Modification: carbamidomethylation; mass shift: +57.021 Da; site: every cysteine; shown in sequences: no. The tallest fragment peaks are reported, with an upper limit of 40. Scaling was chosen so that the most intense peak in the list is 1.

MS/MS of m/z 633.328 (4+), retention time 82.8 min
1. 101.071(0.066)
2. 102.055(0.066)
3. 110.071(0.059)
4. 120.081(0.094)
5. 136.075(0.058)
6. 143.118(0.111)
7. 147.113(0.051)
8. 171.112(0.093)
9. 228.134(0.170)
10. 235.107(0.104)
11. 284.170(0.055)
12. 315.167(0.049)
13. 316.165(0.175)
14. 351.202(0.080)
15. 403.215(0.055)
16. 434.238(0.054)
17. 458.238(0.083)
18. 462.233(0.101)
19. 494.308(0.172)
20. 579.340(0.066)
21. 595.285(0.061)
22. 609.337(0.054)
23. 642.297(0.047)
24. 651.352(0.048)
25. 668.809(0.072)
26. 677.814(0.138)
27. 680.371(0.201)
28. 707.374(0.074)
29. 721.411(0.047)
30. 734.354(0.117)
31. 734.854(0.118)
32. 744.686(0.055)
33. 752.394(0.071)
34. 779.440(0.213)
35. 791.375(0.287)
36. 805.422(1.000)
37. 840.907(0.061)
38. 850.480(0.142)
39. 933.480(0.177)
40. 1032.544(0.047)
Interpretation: LTAYHEAGHAMTALNVAVADPLHK, high
Elemental formula: C112H176N32O33S
Theoretical neutral mass: 2529.2798 Da
Matched intensity: 40%
Cleavages seen: 11 of 23
Fragment matches:
b15++	791.375
y7	779.440
y6	680.371
y4	494.308
y8	850.480
b13++	677.814
b14++ 13C	734.854
b14++	734.354
b13-H2O++	668.809
immonium E	102.055
b16++	840.907
immonium H	110.071
immonium Y	136.075
y2	284.170
y5	609.337
y1	147.113
b12++	642.297

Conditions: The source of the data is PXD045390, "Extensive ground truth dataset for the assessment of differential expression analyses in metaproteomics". Proteins were digested with trypsin. Recorded with HCD fragmentation (instrument: Orbitrap Exploris 480).